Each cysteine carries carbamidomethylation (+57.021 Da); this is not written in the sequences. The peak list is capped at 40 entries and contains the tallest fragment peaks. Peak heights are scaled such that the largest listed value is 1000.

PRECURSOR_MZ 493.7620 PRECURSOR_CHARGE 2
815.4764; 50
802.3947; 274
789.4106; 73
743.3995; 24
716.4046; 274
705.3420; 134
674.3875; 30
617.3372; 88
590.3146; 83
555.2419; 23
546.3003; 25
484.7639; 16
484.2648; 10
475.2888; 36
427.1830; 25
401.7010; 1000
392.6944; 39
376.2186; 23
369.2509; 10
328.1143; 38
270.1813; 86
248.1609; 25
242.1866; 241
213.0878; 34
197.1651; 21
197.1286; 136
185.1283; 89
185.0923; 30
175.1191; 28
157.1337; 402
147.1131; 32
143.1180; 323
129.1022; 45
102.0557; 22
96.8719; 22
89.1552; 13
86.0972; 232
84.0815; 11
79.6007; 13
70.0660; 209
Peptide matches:
1) AIPDDVQTK (prob. 99%)
Mods: none; Chemical formula: C42H71N11O16; Explained intensity: 65%; Backbone bonds with an ion: 7 of 8; Neutral mass: 985.509 Da; Order taken from the database: A1-I2
Peaks accounted for: P immonium at 70.07; K-NH3 immonium at 84.08; L/I immonium at 86.10; y1-H2O at 129.10; y1 at 147.11; a2 at 157.13; internal PD-CO at 185.09; b2 at 185.13; internal PD at 213.09; y2 at 248.16; internal PDD at 328.11; y3 at 376.22; y7-H2O++ at 392.69; y7++ at 401.70; internal PDDV at 427.18; y4 at 475.29; internal PDDVQ at 555.24; y5 at 590.31; y6 at 705.34; y7 at 802.39

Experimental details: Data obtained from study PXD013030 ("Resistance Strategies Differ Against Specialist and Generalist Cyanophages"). The sample: organism: Synechococcus; treatment: cyanophage infection. Digest: trypsin. The mass spectrometer used was Q Exactive, with HCD as the fragmentation method.